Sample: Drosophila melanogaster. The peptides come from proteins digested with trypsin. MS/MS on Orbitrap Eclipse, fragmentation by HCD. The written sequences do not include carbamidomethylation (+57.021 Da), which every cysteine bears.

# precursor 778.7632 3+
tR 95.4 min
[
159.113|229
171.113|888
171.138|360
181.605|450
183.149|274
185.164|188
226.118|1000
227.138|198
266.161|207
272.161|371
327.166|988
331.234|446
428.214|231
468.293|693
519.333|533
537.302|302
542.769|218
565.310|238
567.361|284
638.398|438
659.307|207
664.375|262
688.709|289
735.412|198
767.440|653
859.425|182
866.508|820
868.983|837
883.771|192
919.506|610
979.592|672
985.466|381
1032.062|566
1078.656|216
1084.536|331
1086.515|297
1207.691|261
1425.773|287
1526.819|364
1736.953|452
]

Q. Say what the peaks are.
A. 331.234 (y3 +KAL) | 468.293 (y4 +H) | 567.361 (y5 +V) | 638.398 (y6 +A) | 767.440 (y7 +E) | 866.508 (y8 +V) | 979.592 (y9 +L) | 1078.656 (y10 +V) | 1425.773 (y13 +SME) | 1526.819 (y14 +T) | 1736.953 (y16 +PI) | 868.983 (y16^2+) | 919.506 (y17^2+ +T) | 1032.062 (y19^2+ +PQ) | 171.113 (b2 +GI) | 272.161 (b3 +T) | 226.118 (internal PQ) | 266.161 (internal HK) | 327.166 (internal TPQ) | 428.214 (internal TPQT) | 537.302 (internal PQTPI) | 659.307 (internal PITSME)

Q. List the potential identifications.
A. GITPQTPITSMEVLVEAVHKAL (confidence 99%)

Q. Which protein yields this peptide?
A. Uroporphyrinogen decarboxylase (Urod, Q9V595), residues 335 to 356.

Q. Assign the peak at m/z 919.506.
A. You are looking at y17^2+ at m/z 919.506, which corresponds to the last 17 residues (TPITSMEVLVEAVHKAL), charge 2+.

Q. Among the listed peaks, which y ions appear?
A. y3, y4, y5, y6, y7, y8, y9, y10, y13, y14, y16, y17 and y19.